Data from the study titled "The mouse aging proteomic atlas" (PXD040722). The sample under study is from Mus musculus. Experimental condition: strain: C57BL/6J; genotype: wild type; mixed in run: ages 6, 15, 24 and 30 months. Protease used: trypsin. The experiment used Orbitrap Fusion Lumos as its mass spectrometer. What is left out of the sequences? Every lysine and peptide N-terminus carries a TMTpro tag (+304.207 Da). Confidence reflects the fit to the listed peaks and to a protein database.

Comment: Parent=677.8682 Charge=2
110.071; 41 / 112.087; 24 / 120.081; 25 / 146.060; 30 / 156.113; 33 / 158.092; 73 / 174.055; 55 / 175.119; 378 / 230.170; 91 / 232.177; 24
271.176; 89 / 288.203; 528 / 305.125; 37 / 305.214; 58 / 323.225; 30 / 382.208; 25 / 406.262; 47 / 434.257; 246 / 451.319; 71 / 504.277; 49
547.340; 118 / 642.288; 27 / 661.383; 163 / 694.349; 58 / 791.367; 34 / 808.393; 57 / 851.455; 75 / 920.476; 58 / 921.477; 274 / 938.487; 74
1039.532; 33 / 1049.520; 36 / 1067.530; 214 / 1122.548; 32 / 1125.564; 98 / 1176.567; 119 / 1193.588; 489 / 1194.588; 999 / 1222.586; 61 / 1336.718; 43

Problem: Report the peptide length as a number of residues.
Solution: It has 8 residues.

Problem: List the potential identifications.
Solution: ELNW(+3.99)SELR
Match probability: 0.90

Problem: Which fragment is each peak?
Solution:
R-NH3 immonium	112.087
y1-NH3	158.092
y1	175.119
y2-NH3	271.176
y2	288.203
int. NW(+3.99)	305.125
tag ion	305.214
a1	406.262
b1	434.257
y4	504.277
b2	547.340
b3	661.383
y5	694.349
y6-NH3	791.367
y6	808.393
b4	851.455
b5-H2O	920.476
y7	921.477
b5	938.487
a6	1039.532
b6-H2O	1049.520
b6	1067.530

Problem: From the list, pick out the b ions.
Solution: b1, b2, b3, b4, b5 and b6.

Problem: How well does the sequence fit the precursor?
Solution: We calculate m/z 677.8679, so the error is +0.4 ppm.

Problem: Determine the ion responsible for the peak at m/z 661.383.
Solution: Ion b3 is the peak at m/z 661.383: the first 3 residues (ELN), charge 1+.